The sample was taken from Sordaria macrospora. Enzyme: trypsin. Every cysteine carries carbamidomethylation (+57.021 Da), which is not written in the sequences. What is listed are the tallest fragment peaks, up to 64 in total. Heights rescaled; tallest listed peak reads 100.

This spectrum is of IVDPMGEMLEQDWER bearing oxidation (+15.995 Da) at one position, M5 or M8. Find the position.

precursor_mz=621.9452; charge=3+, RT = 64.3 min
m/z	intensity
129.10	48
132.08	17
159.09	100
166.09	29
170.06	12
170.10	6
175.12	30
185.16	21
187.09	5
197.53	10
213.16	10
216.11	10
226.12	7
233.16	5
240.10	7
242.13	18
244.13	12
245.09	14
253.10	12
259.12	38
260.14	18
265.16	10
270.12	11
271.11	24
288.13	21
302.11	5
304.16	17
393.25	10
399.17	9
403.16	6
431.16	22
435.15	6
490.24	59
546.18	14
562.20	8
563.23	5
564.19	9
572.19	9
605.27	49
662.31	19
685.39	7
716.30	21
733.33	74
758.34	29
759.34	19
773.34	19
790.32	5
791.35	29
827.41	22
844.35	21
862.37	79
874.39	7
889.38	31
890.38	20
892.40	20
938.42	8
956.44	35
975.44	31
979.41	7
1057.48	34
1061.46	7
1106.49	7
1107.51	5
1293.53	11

The modification is assigned to M5: IVDPM(+15.99)GEMLEQDWER. Agreement with b7 at 758.34 and y8 at 1106.49 is found for M5 but not for M8.

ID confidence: probable
Peak annotations:
m/z 159.09: imm(W)
m/z 862.37: y6
m/z 733.33: y5
m/z 490.24: y3
m/z 605.27: y4
m/z 889.38: b8
m/z 975.44: y7
m/z 175.12: y1
m/z 758.34: b7
m/z 431.16: DWE internal
m/z 844.35: y6-H2O
m/z 716.30: y5-NH3
m/z 185.16: a2
m/z 304.16: y2
m/z 245.09: PM(+15.99) internal
m/z 213.16: b2
m/z 562.20: PM(+15.99)GEM internal
m/z 1106.49: y8
m/z 302.11: DW internal